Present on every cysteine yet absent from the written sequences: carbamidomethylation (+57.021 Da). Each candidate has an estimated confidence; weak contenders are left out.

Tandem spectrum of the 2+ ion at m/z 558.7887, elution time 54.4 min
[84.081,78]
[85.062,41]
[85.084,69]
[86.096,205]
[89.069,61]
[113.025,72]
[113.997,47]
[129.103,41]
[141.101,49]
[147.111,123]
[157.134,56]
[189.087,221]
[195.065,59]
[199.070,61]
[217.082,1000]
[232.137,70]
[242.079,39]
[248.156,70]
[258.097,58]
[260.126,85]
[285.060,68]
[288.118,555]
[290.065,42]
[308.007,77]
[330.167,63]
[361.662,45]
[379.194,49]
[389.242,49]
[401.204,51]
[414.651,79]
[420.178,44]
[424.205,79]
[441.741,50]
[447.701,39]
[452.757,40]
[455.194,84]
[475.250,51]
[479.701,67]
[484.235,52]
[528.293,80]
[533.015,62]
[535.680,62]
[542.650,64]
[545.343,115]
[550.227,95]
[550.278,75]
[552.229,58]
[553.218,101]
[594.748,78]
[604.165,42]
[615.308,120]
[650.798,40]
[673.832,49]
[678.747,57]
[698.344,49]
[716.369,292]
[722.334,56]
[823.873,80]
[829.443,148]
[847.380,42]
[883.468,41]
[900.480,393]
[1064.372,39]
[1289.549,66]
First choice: SEALTGYFTK
Posterior probability: 0.90
Lower-ranked matches: none in contention
Protein: NH(3)-dependent NAD(+) synthetase (nadE, I3R5Z8) | Observed mass: 1115.563 Da
Labelled peaks: {"84.081": "immonium K-NH3", "86.096": "immonium L/I", "129.103": "y1-H2O", "147.111": "y1", "189.087": "a2", "199.070": "b2-H2O", "217.082": "b2", "248.156": "y2", "260.126": "a3", "288.118": "b3", "401.204": "b4", "441.741": "y8-H2O^2+", "484.235": "b5-H2O", "550.278": "prec-NH3^2+", "615.308": "y5", "698.344": "y6-H2O", "716.369": "y6", "722.334": "b7", "829.443": "y7", "883.468": "y8-NH3", "900.480": "y8"}

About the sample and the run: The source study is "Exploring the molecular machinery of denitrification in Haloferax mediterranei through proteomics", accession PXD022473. Sample source (organism): Haloferax mediterranei ATCC 33500. Proteins were digested with trypsin. How were the ions fragmented? By CID.